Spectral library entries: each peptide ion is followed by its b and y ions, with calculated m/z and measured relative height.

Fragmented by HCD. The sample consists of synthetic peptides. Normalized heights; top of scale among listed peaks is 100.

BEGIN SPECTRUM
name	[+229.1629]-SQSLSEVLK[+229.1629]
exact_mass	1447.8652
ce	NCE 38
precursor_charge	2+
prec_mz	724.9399
mz	intensity %	ion
1132.677	3	y8+
1073.604	9	b8+
1004.619	9	y7+
960.520	24	b7+
917.587	7	y6+
861.452	39	b6+
804.503	21	y5+
732.409	19	b5+
717.471	11	y4+
645.377	24	b4+
588.428	25	y3+
532.293	40	b3+
489.360	48	y2+
445.261	37	b2+
376.276	100	y1+
317.202	55	b1+
END SPECTRUM

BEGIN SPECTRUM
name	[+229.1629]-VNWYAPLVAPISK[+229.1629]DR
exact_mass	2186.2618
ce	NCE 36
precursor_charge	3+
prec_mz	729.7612
mz	intensity %	ion
1324.815	6	y10+
1243.704	3	b9+
1227.762	2	y9+
1172.667	5	b8+
1114.678	11	y8+
1073.598	19	b7+
1015.610	54	y7+
1007.082	17	b14++
960.514	2	b6+
944.573	64	y6+
930.022	12	y14++
873.001	6	y13++
863.461	100	b5+
847.520	5	y5+
792.424	49	b4+
779.961	11	y12++
734.436	7	y4+
698.430	23	y11++
662.911	64	y10++
647.404	3	y3+
629.361	61	b3+
614.385	2	y9++
557.843	19	y8++
508.309	46	y7++
472.790	87	y6++
443.282	52	b2+
424.264	1	y5++
367.722	8	y4++
329.239	70	b1+
324.206	3	y3++
290.146	5	y2+
175.119	99	y1+
END SPECTRUM

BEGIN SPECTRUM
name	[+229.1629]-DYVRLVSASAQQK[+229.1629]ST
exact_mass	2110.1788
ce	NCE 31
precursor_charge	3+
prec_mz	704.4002
mz	intensity %	ion
1348.763	3	y11+
1291.721	3	b10+
1235.679	3	y10+
1136.611	9	y9+
1133.652	2	b8+
1049.579	5	y8+
978.542	100	y7+
975.582	3	b6+
953.052	3	b13++
891.510	13	y6+
884.002	27	y14++
876.514	3	b5+
820.473	17	y5+
802.470	5	y13++
774.423	17	b12++
752.936	4	y12++
710.393	34	b11++
692.414	37	y4+
646.364	26	b10++
610.845	29	b9++
607.329	11	b3+
568.809	2	y9++
567.329	19	b8++
564.355	46	y3+
531.811	19	b7++
508.260	12	b2+
488.295	15	b6++
446.258	2	y6++
438.761	9	b5++
410.740	6	y5++
382.219	43	b4++
346.711	2	y4++
345.197	41	b1+
207.098	5	y2+
120.066	3	y1+
END SPECTRUM

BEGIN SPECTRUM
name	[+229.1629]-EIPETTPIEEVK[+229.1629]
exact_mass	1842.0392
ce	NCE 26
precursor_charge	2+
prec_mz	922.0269
mz	intensity %	ion
1484.841	7	y11+
1467.778	6	b11+
1371.757	70	y10+
1368.710	7	b10+
1239.667	5	b9+
1145.661	9	y8+
1110.624	3	b8+
1044.614	8	y7+
943.566	28	y6+
900.488	26	b6+
799.440	7	b5+
742.924	6	y11++
733.429	6	y4+
698.392	8	b4+
686.382	8	y10++
604.387	10	y3+
569.350	2	b3+
475.344	12	y2+
472.297	100	b2+
376.276	19	y1+
359.213	32	b1+
END SPECTRUM

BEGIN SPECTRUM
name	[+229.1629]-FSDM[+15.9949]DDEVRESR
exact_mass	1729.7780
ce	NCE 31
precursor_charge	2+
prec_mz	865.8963
mz	intensity %	ion
1556.674	4	b11+
1469.642	11	b10+
1184.498	3	b8+
1152.495	22	y9+
1085.429	9	b7+
1005.460	7	y8+
956.387	37	b6+
890.433	76	y7+
841.360	38	b5+
778.840	13	b11++
775.406	63	y6+
735.324	3	b10++
726.333	3	b4+
646.363	25	y5+
579.298	100	b3+
576.751	21	y9++
547.295	3	y4+
464.271	8	b2+
445.720	4	y7++
391.194	10	y3+
377.239	16	b1+
262.151	54	y2+
175.119	18	y1+
END SPECTRUM

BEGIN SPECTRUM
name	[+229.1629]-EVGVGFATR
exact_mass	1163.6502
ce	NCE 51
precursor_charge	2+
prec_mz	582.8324
mz	intensity %	ion
818.461	5	b6+
806.452	8	y8+
707.383	5	y7+
671.393	61	b5+
650.362	3	y6+
614.371	33	b4+
551.294	6	y5+
515.303	100	b3+
494.272	3	y4+
458.281	31	b2+
359.213	87	b1+
347.204	8	y3+
276.167	10	y2+
175.119	74	y1+
END SPECTRUM

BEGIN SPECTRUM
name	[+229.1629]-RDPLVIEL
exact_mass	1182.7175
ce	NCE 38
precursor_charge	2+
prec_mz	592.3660
mz	intensity %	ion
1052.630	3	b7+
923.588	8	b6+
810.503	31	b5+
711.435	14	b4+
683.434	8	y6+
598.351	1	b3+
526.819	55	b7++
501.298	32	b2+
462.297	48	b6++
405.755	100	b5++
386.271	7	b1+
374.229	3	y3+
356.221	43	b4++
261.145	8	y2+
132.102	10	y1+
END SPECTRUM

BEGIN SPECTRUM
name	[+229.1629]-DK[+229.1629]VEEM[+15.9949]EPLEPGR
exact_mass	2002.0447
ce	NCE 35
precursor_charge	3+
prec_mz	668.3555
mz	intensity %	ion
1059.609	2	b5+
930.566	2	b4+
837.937	6	b10++
829.935	2	y12++
801.523	1	b3+
797.415	5	y7+
773.415	3	b9++
716.873	3	b8++
702.455	2	b2+
668.347	100	b7++
603.826	5	b6++
571.320	3	y5+
530.308	24	b5++
465.787	20	b4++
458.236	3	y4+
401.265	6	b3++
351.731	6	b2++
345.197	10	b1+
334.690	3	y6++
329.193	56	y3+
232.140	1	y2+
175.119	13	y1+
END SPECTRUM

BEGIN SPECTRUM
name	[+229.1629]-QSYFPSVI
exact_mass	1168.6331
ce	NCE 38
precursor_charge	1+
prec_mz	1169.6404
mz	intensity %	ion
939.477	7	b6+
852.445	3	b5+
755.393	36	b4+
608.324	85	b3+
562.324	10	y5+
445.261	100	b2+
415.255	10	y4+
358.229	67	b1+
231.170	3	y2+
END SPECTRUM

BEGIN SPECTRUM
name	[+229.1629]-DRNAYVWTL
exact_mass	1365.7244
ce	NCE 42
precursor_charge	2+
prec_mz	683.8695
mz	intensity %	ion
1134.589	3	b7+
1022.542	3	y8+
948.510	25	b6+
849.442	47	b5+
686.378	16	b4+
618.322	2	b8++
615.341	6	b3+
567.798	13	b7++
501.298	8	b2+
474.759	40	b6++
425.224	100	b5++
419.229	1	y3+
345.197	15	b1+
343.693	38	b4++
233.150	31	y2+
132.102	15	y1+
END SPECTRUM

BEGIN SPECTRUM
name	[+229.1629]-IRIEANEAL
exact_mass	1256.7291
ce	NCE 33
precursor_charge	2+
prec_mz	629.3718
mz	intensity %	ion
1126.642	4	b8+
1055.605	11	b7+
926.562	5	b6+
915.489	2	y8+
812.519	2	b5+
741.482	3	b4+
563.825	98	b8++
528.306	100	b7++
499.355	2	b2+
463.785	11	b6++
406.763	2	b5++
371.245	10	b4++
343.254	4	b1+
203.139	11	y2+
132.102	9	y1+
END SPECTRUM

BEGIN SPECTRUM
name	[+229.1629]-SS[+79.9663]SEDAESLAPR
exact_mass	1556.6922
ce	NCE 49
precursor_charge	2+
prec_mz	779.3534
mz	intensity %	ion
858.432	8	y8+
815.302	15	b5+
743.405	55	y7+
672.367	6	y6+
543.325	43	y5+
484.201	4	b2+
456.293	16	y4+
343.209	30	y3+
317.202	47	b1+
272.172	78	y2+
175.119	100	y1+
END SPECTRUM

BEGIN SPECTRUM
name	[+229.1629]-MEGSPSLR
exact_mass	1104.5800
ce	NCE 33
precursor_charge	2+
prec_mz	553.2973
mz	intensity %	ion
931.476	28	b7+
818.392	46	b6+
745.384	26	y7+
634.307	55	b4+
616.341	38	y6+
559.320	4	y5+
547.275	11	b3+
490.253	30	b2+
472.288	11	y4+
361.211	25	b1+
288.203	8	y2+
175.119	100	y1+
END SPECTRUM

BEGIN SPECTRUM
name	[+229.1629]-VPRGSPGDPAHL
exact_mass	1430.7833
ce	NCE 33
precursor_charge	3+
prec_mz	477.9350
mz	intensity %	ion
995.547	2	b8+
706.352	1	y7+
650.852	2	b11++
582.322	85	b10++
546.804	16	b9++
498.277	100	b8++
440.764	2	b7++
437.251	11	y4+
363.727	1	b5++
353.680	1	y7++
340.198	2	y3+
329.239	3	b1+
291.700	2	b3++
269.161	22	y2+
END SPECTRUM